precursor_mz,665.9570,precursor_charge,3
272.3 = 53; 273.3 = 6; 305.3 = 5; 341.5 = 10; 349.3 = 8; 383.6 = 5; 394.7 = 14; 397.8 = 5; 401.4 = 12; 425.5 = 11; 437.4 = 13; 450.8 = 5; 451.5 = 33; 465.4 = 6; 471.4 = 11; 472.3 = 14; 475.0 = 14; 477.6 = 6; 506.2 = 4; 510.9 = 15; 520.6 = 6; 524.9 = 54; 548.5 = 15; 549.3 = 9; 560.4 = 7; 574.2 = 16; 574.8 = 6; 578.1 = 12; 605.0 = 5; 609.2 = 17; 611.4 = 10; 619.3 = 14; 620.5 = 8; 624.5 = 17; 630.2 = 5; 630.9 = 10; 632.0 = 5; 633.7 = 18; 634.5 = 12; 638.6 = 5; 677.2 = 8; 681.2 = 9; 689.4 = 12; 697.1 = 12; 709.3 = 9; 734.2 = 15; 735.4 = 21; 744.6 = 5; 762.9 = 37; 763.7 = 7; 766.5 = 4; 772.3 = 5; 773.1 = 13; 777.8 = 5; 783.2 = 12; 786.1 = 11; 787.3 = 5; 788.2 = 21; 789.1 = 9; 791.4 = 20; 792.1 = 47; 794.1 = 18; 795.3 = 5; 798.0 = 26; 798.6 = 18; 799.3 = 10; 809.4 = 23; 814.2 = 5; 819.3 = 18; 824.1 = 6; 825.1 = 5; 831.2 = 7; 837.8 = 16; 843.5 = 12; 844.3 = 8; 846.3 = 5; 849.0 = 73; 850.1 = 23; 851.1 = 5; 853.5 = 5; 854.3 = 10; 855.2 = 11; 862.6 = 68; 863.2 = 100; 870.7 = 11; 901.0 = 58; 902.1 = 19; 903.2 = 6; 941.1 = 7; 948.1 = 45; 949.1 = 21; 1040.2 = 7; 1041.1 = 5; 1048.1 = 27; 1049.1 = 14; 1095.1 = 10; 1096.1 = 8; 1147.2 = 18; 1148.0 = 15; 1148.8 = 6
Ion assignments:
* 734.2 = y6
* 849.0 = y7
* 948.1 = y8
* 1095.1 = y9
* 548.5 = y9++
* 788.2 = b3
* 901.0 = b4
* 1048.1 = b5
* 1147.2 = b6
* 574.2 = b6++
* 762.9 = b9++
* 798.0 = b10++
* 863.2 = b11++
* 789.1 = b3 M+1
* 850.1 = y7 M+1
* 902.1 = b4 M+1
* 949.1 = y8 M+1
* 1049.1 = b5 M+1
* 1096.1 = y9 M+1
Ranked matches:
1. (itraq8)-C(cam)C(cam)M(diox)LFVDDM(ox)AEPR (high, 90%)
Mods: an iTRAQ 8-plex tag on the N-terminus, carbamidomethylation on C1, carbamidomethylation on C2, dioxidation on M3 and oxidation on M9; Calculated monoisotopic mass: 1994.8513 Da; Precursor mass error: -1.1 ppm; Explained intensity: 36%; Bond coverage: 8 of 12; From protein: Cell cycle and apoptosis regulator 2 (Ccar2, F1LM55); Precursor neutral mass: 1994.849 Da; Order taken from the database: C1-M3, D8-M9, P12-R13

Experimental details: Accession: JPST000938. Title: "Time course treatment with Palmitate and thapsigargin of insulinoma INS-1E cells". The specimen is from Rattus rattus. Conditions of this sample: material: INS-1E insulinoma cells; strain: INS-1E. Enzyme used for proteolysis: trypsin. Mass spectrometer: LTQ Orbitrap Velos. Fragmentation method: CID. The fragment scans are low resolution (about ±0.5 m/z).